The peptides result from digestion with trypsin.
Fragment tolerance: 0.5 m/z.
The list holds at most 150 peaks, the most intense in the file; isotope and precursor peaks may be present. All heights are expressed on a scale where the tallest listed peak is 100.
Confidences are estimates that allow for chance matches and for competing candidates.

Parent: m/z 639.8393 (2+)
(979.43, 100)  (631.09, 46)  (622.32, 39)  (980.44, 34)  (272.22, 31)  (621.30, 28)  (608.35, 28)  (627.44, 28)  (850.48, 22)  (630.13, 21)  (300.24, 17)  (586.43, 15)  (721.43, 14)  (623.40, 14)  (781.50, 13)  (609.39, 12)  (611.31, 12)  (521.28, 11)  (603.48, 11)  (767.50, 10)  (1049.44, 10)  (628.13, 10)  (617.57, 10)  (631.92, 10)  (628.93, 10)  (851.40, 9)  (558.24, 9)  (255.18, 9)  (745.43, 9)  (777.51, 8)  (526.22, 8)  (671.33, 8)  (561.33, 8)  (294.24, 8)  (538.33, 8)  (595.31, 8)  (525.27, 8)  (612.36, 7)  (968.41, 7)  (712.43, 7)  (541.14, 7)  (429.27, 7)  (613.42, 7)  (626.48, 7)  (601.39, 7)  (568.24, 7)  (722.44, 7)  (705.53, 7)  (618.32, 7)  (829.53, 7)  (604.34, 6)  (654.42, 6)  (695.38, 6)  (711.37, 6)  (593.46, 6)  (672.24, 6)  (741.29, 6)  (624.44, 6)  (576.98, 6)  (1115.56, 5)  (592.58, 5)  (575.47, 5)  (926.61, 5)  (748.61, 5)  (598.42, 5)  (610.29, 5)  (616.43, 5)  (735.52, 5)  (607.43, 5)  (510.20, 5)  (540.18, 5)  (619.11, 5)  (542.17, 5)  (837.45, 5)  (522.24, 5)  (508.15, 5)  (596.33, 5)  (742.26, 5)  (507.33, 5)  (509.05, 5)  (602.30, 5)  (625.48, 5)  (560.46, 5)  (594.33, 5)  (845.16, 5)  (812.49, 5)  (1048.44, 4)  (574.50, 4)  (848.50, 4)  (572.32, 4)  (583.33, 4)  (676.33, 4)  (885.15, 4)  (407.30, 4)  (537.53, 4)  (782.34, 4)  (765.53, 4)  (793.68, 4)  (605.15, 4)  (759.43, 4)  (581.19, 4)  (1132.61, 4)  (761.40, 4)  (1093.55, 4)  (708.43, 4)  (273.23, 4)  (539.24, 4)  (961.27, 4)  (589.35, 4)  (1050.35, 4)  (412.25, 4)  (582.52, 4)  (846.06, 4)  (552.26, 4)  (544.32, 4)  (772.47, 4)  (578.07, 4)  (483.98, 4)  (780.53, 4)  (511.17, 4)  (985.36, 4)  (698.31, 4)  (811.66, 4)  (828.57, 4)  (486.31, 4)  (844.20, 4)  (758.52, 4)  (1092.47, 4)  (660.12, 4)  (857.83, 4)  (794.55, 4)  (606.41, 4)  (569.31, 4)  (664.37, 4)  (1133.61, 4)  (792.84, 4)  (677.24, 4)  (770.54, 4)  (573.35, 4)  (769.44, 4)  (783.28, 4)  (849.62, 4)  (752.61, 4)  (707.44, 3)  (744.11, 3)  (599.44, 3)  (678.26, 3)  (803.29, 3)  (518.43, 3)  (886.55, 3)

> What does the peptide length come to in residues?
Residue count: 10.

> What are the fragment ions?
294.24 [y2+], 407.30 [y3+], 521.28 [y4+], 608.35 [y5+], 721.43 [y6+], 850.48 [y7+], 979.43 [y8+], 300.24 [b2+], 429.27 [b3+], 558.24 [b4+], 671.33 [b5+], 1132.61 [b9+], 1115.56 [b9-NH3+], 272.22 [a2+], 631.09 [precursor-H2O++], 522.24 [y4+ iso1], 609.39 [y5+ iso1], 722.44 [y6+ iso1], 851.40 [y7+ iso1], 980.44 [y8+ iso1], 1133.61 [b9+ iso1]

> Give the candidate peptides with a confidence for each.
WIEELSNIFK
P(correct): 0.99

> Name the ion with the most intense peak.
The ion observed at m/z 979.43 is y8+. It represents the last 8 residues (EELSNIFK), charge 1+.

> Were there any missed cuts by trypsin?
No, none.

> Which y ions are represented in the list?
y2, y3, y4, y5, y6, y7 and y8.